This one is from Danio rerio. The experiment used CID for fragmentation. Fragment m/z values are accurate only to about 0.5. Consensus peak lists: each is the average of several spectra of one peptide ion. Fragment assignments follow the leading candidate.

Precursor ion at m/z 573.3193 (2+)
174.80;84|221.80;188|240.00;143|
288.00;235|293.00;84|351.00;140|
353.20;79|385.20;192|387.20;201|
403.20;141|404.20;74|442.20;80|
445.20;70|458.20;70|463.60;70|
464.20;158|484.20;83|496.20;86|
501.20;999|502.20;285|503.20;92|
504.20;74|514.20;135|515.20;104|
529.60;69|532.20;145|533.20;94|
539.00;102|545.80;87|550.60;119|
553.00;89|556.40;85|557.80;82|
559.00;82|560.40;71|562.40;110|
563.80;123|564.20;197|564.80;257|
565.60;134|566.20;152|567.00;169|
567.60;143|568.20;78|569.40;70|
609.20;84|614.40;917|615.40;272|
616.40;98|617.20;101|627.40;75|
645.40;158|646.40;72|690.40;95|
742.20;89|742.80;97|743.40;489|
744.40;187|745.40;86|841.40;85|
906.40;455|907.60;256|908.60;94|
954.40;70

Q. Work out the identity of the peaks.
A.
- 240.00: b2
- 288.00: y2
- 385.20: b3-18
- 387.20: y3
- 403.20: b3
- 484.20: y4-17
- 501.20: y4
- 502.20: y4 isotope
- 514.20: b4-18
- 532.20: b4
- 564.20: p-18^2
- 614.40: y5
- 615.40: y5 isotope
- 627.40: b5-18
- 645.40: b5
- 646.40: b5 isotope
- 742.20: b6-17
- 743.40: y6
- 744.40: y6 isotope
- 841.40: b7-17
- 906.40: y7
- 907.60: y7 isotope
- 954.40: b8-17

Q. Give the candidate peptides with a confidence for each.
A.
1. Q(pyro)KYEINVLR - confident, 99%

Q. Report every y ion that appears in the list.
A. y2, y3, y4, y5, y6 and y7.

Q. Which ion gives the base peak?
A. The ion y4 accounts for m/z 501.20: the last 4 residues (NVLR), charge 1+.